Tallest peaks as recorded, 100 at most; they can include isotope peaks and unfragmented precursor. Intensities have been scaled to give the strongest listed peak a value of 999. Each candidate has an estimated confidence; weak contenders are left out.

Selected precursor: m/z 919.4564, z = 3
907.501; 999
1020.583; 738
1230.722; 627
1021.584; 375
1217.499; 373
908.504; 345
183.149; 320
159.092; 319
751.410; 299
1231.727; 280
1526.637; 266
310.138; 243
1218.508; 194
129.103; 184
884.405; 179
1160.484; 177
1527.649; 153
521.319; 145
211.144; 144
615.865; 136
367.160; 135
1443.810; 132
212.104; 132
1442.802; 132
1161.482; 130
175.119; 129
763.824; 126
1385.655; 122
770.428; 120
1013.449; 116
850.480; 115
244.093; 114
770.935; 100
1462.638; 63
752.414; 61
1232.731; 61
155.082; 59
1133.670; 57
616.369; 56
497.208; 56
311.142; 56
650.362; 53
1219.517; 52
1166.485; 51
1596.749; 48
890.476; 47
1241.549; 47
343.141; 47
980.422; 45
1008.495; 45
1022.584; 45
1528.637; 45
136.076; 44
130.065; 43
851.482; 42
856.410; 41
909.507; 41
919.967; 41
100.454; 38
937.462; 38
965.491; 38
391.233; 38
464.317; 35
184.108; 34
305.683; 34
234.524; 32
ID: SSWWTHVEM[Oxidation]GPPDPILGVTEAFKR
How sure: 0.99
Next best: -
Modifications: oxidation on M9
Molecular formula: C126H186N32O36S
Precursor error: +1.6 ppm
Share of listed intensity explained: 86%
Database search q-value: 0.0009
Taxon: Mus musculus
Order taken from the database: S1-V7, P12-D13, A21-K23
Interpreted peaks: 175.119 y1+, 521.319 y4+, 650.362 y5+, 751.410 y6+, 850.480 y7+, 907.501 y8+, 1020.583 y9+, 1133.670 y10+, 1230.722 y11+, 615.865 y11++, 1442.802 y13+, 770.428 y14++, 884.405 b7+, 1013.449 b8+, 1160.484 b9+, 1217.499 b10+, 1526.637 b13+, 763.824 b13++, 890.476 y8-NH3+, 343.141 b3-H2O+, 1462.638 b13-CH4SO+, 856.410 a7+, 155.082 internal GP, 183.149 internal PI-CO, 211.144 internal PI, 310.138 internal PPD, 367.160 internal GPPD, 159.092 immonium W, 311.142 internal PPD isotope, 616.369 y11++ isotope, 752.414 y6+ isotope, 770.935 y14++ isotope, 851.482 y7+ isotope, 908.504 y8+ isotope, 909.507 y8+ 2nd isotope, 1021.584 y9+ isotope, 1022.584 y9+ 2nd isotope, 1161.482 b9+ isotope, 1218.508 b10+ isotope, 1219.517 b10+ 2nd isotope, 1231.727 y11+ isotope, 1232.731 y11+ 2nd isotope, 1443.810 y13+ isotope, 1527.649 b13+ isotope

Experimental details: The sample was taken from Mus musculus. Experimental condition: strain: NIH3T3; material: cell lysate; extract: biotinylated 20(S)-hydroxycholesterol probe pulldown. The peptides result from digestion with trypsin. These are HCD spectra.